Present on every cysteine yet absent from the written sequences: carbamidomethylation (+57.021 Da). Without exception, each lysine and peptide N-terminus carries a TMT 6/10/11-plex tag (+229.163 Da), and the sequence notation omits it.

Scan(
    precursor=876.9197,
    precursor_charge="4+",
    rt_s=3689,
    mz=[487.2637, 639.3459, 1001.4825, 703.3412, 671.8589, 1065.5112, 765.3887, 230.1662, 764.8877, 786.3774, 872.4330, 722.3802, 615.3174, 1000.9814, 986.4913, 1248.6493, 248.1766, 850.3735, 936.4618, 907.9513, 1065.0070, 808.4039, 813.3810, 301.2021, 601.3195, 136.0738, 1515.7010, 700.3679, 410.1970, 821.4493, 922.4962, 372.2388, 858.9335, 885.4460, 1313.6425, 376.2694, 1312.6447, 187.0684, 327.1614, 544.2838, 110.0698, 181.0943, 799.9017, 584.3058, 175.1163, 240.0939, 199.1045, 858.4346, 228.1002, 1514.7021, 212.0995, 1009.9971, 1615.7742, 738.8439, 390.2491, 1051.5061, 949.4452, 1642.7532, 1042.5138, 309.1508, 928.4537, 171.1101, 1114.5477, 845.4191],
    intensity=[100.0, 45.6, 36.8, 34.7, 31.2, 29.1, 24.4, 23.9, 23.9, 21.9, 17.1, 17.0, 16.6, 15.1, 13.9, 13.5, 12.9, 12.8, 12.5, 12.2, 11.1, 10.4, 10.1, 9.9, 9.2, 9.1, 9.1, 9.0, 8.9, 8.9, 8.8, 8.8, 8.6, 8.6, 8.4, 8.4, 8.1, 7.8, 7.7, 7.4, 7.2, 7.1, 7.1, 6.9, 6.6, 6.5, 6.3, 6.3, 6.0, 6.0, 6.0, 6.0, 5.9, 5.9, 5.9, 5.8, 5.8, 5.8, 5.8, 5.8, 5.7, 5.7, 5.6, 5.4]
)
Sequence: AADGPGDRFIIGESQAGEQPTQTVM[+15.9949]PGQVM[+15.9949]R [very strong]
Calculated monoisotopic mass: 3503.6976 Da
Intensity explained: 64%
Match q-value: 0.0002
Protein: Gephyrin (Gphn, Q8BUV3)
Residues: 413-443
Observed mass: 3503.650 Da
Residues whose order the peaks leave open: P5-D7, R8-I10, P20-T23, P26-M30
Annotated peaks:
487.2637,b3
639.3459,y6-CH4SO
703.3412,y6
671.8589,b11++
765.3887,b13++ 13C
230.1662,intact tag
764.8877,b13++
786.3774,y7-CH4SO
872.4330,b15++
615.3174,b10++
1000.9814,b18++
986.4913,y9-CH4SO
850.3735,y7
936.4618,b17++
907.9513,b16++
1065.0070,b19++
808.4039,b14++
813.3810,b7
301.2021,b1
700.3679,b12++
372.2388,b2
885.4460,y8-CH4SO
1313.6425,y12-CH4SO 13C
1312.6447,y12-CH4SO
327.1614,int QPT
544.2838,b4
175.1163,y1
212.0995,int GPG
949.4452,y8
309.1508,int QPT-H2O
1114.5477,y10-CH4SO

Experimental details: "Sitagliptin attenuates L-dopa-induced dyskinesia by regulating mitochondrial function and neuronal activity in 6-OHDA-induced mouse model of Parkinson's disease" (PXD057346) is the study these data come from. The sample originates from Mus musculus. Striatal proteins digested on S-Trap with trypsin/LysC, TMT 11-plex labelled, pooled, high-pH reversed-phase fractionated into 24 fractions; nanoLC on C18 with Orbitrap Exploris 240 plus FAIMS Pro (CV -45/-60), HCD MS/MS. The sample: run type: fraction series; material: striatum; mixed conditions: vehicle + L-dopa and sitagliptin + L-dopa; fraction: fraction 07. The proteins were cleaved with trypsin. Tandem mass spectra were obtained on Orbitrap Exploris 240 by means of HCD fragmentation.